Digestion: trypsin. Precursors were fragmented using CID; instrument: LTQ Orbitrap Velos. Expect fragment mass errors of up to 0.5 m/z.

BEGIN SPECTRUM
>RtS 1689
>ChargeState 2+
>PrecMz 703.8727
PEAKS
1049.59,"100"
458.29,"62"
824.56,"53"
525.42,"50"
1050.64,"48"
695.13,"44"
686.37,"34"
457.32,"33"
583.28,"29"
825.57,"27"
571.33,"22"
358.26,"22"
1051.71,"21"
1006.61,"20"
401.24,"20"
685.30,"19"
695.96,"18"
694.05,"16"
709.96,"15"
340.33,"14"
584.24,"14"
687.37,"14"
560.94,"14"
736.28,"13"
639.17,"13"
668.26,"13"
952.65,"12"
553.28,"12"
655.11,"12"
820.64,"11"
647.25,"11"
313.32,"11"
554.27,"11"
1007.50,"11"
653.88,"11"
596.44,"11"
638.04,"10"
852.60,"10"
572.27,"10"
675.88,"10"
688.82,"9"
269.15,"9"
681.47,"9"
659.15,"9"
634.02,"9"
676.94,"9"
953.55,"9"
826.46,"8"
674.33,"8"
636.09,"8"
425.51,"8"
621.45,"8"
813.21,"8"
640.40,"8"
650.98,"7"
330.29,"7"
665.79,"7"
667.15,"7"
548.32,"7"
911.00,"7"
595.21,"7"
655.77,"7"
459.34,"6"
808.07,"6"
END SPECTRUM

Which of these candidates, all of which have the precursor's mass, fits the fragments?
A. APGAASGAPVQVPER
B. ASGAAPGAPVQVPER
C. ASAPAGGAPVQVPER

Option B. b and y ions matched: 6 for A, 11 for B and 6 for C.

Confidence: very high
Peaks accounted for: 401.24 y3 | 824.56 y7 | 952.65 y9 | 1049.59 y10 | 525.42 y10++ | 560.94 y11++ | 596.44 y12++ | 358.26 b5 | 583.28 b8 | 1006.61 b12 | 269.15 b4-H2O | 330.29 a5 | 695.13 parent-H2O++ | 584.24 b8 isotope | 825.57 y7 isotope | 953.55 y9 isotope | 1007.50 b12 isotope | 1050.64 y10 isotope